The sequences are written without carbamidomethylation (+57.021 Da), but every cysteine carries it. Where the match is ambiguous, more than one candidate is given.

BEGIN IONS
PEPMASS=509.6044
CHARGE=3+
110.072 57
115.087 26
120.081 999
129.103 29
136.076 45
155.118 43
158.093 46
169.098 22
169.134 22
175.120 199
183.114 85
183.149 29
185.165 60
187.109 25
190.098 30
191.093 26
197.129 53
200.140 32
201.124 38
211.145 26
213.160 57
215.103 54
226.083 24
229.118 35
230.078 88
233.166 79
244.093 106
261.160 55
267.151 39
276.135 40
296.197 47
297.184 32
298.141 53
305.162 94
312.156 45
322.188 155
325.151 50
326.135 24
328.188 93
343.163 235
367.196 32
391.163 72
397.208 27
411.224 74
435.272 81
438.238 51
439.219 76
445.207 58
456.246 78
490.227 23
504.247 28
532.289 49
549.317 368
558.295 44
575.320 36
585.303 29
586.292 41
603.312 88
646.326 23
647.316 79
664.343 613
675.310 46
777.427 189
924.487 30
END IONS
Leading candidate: QDVLFFIDNIFR
Confidence: 99%
Close rivals: none
Molecular formula: C73H107N17O19; Precursor error: -1.0 ppm; Explained intensity: 78%; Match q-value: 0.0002; Protein match: ATP synthase subunit beta (atpD, A0ABY3YZ45); Residues: 253-264; Organism: Streptomyces rimosus; Residues the ladder does not order: Q1-D2
Peak annotations: 120.081 (F immonium) | 664.343 (y5) | 549.317 (y4) | 343.163 (b3) | 175.120 (y1) | 777.427 (y6) | 322.188 (y2) | 244.093 (b2) | 305.162 (y2-NH3) | 328.188 (internal-DVL) | 230.078 (internal-DN) | 603.312 (b5) | 435.272 (y3) | 647.316 (y5-NH3) | 233.166 (internal-LF-CO) | 456.246 (b4) | 439.219 (b4-NH3) | 185.165 (internal-VL-CO) | 213.160 (internal-VL) | 261.160 (internal-LF) | 215.103 (internal-DV) | 438.238 (b4-H2O) | 325.151 (b3-H2O) | 532.289 (y4-NH3) | 158.093 (y1-NH3) | 586.292 (b5-NH3) | 201.124 (internal-ID-CO) | 575.320 (a5) | 229.118 (internal-ID) | 585.303 (b5-H2O) | 187.109 (internal-DV-CO) | 326.135 (b3-NH3) | 226.083 (b2-H2O) | 490.227 (internal-FIDN)

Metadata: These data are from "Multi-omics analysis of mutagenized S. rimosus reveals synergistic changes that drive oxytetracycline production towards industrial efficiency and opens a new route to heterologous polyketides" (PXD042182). Taxonomy: Streptomyces rimosus subsp. rimosus. Experimental condition: material: cells. The sample was digested using trypsin. The data come from Q Exactive HF. Where isotope peaks gave a fragment's charge, it was converted to its singly charged m/z.